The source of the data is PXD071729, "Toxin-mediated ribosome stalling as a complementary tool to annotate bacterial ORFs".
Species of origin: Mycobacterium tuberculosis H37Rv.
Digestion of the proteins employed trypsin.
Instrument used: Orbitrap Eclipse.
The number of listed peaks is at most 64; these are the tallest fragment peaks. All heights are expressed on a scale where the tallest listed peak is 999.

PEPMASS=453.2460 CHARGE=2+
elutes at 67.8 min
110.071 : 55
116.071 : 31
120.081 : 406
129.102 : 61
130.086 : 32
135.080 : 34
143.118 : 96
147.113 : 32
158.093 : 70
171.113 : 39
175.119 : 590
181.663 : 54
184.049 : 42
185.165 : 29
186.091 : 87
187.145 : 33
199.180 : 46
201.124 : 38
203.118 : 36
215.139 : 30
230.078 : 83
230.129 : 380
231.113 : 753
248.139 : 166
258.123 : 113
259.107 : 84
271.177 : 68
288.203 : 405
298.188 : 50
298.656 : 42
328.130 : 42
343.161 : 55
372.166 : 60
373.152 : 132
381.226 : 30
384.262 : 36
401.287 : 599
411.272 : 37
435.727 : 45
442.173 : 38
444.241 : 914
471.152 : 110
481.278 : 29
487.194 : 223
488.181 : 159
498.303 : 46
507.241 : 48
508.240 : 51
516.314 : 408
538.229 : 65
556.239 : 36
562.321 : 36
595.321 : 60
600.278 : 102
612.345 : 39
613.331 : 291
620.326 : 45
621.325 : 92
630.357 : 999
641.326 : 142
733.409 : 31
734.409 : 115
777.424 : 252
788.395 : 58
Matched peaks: y5 (630.357), parent-18^2+ (444.241), y3 (401.287), y1 (175.119), y4 (516.314), Imm-F (120.081), y2 (288.203), y5-17 (613.331), y6 (777.424), b4-18 (487.194), a2 (248.139), b4-17 (488.181), b3-17 (373.152), b2-18 (258.123), b5-18 (600.278), b2-17 (259.107), internal ND (230.078), y1-17 (158.093), y2-17 (271.177), b3-18 (372.166), internal NDL (343.161), y4-18 (498.303), y5-18 (612.345), y3-17 (384.262)
Possible identities:
  QFNDLLR (prob. 0.99)
Theoretical neutral mass: 904.4767 Da
Precursor error: +0.9 ppm
Backbone bonds with an ion: 6 of 6
Measured neutral mass: 904.477 Da
Order taken from the database: none